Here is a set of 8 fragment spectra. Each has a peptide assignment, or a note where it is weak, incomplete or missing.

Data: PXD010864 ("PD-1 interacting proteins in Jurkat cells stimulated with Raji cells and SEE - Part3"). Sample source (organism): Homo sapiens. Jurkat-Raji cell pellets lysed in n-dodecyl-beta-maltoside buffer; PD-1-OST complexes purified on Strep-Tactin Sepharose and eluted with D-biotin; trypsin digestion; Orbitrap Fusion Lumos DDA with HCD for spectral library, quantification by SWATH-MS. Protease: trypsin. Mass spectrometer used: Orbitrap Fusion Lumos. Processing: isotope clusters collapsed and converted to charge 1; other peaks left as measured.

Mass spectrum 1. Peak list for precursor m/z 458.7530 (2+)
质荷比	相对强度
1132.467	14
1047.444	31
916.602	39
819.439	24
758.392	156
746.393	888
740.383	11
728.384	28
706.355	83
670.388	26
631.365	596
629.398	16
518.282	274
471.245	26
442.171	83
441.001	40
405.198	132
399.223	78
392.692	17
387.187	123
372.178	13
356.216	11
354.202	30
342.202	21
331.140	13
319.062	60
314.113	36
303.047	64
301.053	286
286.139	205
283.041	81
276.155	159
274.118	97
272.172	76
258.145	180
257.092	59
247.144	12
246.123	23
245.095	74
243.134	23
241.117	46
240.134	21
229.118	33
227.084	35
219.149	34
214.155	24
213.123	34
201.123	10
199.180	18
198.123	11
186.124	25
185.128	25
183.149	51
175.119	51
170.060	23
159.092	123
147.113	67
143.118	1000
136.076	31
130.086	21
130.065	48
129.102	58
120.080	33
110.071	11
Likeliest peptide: [Carbamidomethyl]-LDLLEEK
Posterior probability: 85%
Also possible: none
Elemental formula: C40H69N9O15
Calculated mass: 915.4913 Da
Error: +0.1 ppm
Organism: Homo sapiens
Observed mass: 915.491 Da
Fragment assignments:
y1-H2O 129.102
y1-NH3 130.086
a1 143.118
y1 147.113
internal DL-CO 201.123
internal DL 229.118
internal LE 243.134
a2 258.145
y2 276.155
b2 286.139
internal DLL 342.202
internal LLE 356.216
internal LEE 372.178
y3-H2O 387.187
b3 399.223
y3 405.198
internal DLLE 471.245
y4 518.282
y5 631.365
y6-H2O 728.384
y6 746.393

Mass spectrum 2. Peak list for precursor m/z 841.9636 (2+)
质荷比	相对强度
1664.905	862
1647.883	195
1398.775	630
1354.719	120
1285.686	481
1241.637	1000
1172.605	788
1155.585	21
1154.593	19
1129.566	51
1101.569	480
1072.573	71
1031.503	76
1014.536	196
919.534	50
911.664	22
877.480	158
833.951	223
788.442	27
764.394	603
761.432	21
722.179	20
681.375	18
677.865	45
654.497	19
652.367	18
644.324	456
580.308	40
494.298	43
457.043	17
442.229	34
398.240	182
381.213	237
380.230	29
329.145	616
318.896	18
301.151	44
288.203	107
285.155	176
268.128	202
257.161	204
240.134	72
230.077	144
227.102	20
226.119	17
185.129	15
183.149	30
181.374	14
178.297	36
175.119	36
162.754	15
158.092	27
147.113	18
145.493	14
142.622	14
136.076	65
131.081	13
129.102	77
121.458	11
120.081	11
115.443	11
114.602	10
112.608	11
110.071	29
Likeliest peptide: no confident match
Observed mass: 1681.913 Da

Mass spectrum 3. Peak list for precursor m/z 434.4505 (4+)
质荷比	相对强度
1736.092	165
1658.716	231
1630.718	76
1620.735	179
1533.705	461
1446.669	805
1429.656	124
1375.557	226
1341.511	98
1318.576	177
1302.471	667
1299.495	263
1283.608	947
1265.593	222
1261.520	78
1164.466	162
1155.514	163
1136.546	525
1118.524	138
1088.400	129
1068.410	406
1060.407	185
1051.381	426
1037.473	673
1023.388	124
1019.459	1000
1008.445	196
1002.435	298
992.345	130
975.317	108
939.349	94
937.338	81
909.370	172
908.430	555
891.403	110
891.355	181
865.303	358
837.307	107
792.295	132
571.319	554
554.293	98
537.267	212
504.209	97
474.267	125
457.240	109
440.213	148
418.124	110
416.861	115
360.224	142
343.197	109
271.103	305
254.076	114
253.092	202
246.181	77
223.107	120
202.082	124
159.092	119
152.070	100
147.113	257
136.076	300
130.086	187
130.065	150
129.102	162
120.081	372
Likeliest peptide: NSSYFVEWIPNNVK plus a calcium ion in place of two protons (+37.947 Da), site not determined
Posterior probability: 90%
Also possible: none
Observed mass: 1733.773 Da
Fragment assignments:
Imm-F 120.081
y1-H2O 129.102
y1-NH3 130.086
Imm-Y 136.076
y1 147.113
Imm-W 159.092
b2 202.082
y2 246.181
b3-H2O 271.103
y3-NH3 343.197
y3 360.224
y4-NH3 457.240
y4 474.267
y5-NH3 554.293
y5 571.319
a7 837.307
b7 865.303
y8-H2O 1019.459
a8 1023.388
y8 1037.473
b8 1051.381
y9-H2O 1118.524
y9 1136.546
b9 1164.466
b10 1261.520
y10-H2O 1265.593
y10 1283.608
b11 1375.557
y11-NH3 1429.656
y11 1446.669
y12 1533.705
y13 1620.735

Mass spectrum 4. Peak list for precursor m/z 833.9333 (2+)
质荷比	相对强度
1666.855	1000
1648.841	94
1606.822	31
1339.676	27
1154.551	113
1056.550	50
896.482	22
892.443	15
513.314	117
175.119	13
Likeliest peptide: VVEIAPAAHLDPQLR and a calcium ion in place of two protons (+37.947 Da), position not fixed by the fragments
Posterior probability: 40%
Also possible: none
Observed mass: 1665.852 Da
Fragment assignments:
y1 175.119
y4 513.314
b11 1154.551
precursor 1666.855

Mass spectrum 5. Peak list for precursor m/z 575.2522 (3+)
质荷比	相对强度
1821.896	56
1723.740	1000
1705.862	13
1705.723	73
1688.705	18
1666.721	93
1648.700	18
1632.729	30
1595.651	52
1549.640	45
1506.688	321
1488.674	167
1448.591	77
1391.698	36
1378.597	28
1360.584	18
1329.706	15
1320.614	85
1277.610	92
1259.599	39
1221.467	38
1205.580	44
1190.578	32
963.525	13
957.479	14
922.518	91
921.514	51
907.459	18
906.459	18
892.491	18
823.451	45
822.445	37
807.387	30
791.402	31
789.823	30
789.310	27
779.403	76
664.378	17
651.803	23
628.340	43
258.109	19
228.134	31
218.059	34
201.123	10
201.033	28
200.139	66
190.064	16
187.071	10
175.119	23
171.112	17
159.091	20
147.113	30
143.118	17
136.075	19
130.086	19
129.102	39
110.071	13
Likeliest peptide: GC[Carbamidomethyl]WDSIHVVEVQEK with a calcium ion in place of two protons (+37.947 Da) (unlocalised)
Posterior probability: 40%
Also possible: none
Observed mass: 1722.735 Da
Fragment assignments:
Imm-H 110.071
y1-H2O 129.102
y1-NH3 130.086
y1 147.113
Imm-W 159.091
a2 190.064
b2 218.059
y11-H2O++ 651.803
b10 1221.467
y11 1320.614
b12 1448.591
y12-H2O 1488.674
y12 1506.688
y13-H2O 1648.700
y13 1666.721
precursor 1723.740

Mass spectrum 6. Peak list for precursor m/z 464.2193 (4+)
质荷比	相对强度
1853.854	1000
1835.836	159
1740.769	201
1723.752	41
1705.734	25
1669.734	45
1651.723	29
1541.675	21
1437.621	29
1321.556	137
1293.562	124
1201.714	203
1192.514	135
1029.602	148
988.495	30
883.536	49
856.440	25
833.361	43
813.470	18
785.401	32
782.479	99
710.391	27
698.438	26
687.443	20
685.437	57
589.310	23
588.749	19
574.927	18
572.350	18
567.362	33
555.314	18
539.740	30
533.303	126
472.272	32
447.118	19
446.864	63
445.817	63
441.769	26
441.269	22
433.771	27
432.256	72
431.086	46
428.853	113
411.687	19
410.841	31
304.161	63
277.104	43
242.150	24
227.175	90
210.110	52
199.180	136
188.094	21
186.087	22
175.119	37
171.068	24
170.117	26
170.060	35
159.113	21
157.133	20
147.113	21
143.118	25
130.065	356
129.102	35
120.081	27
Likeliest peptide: IAQLEEQLDNETKER, carrying a calcium ion in place of two protons (+37.947 Da) at an undetermined site
Posterior probability: 90%
Also possible: none
Organism: Homo sapiens
Observed mass: 1852.848 Da
Fragment assignments:
a2 157.133
y1 175.119
y2 304.161
y3 432.256
y4 533.303
b5 555.314
b10 1192.514
a11 1293.562
b11 1321.556
y12 1541.675
y13-H2O 1651.723
y13 1669.734
y14-NH3 1723.752
y14 1740.769
precursor 1853.854

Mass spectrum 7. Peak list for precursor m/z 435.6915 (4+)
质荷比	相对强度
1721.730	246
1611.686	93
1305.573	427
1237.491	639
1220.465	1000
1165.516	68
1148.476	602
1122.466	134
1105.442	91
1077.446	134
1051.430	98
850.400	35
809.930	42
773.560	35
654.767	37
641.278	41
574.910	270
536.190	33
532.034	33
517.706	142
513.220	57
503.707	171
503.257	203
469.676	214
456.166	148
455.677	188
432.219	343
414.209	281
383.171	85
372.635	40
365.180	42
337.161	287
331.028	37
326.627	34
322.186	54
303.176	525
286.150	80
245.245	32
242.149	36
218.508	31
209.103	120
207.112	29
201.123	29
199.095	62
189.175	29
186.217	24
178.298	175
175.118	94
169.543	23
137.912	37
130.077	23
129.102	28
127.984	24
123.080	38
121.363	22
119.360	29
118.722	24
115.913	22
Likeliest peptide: no confident match
Observed mass: 1738.737 Da

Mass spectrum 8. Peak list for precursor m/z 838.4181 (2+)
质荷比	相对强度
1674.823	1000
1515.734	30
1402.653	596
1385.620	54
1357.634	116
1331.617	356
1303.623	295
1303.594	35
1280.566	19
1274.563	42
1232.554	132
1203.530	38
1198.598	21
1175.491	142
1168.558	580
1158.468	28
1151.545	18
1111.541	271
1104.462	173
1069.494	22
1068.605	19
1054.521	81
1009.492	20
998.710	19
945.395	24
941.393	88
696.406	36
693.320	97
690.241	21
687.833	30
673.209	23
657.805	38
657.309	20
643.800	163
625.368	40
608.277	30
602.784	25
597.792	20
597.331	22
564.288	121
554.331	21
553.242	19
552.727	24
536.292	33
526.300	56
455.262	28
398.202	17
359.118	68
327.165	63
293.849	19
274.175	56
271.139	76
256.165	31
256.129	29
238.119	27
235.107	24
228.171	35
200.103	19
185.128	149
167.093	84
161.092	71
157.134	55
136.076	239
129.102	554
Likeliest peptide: no peptide assigned
Observed mass: 1674.822 Da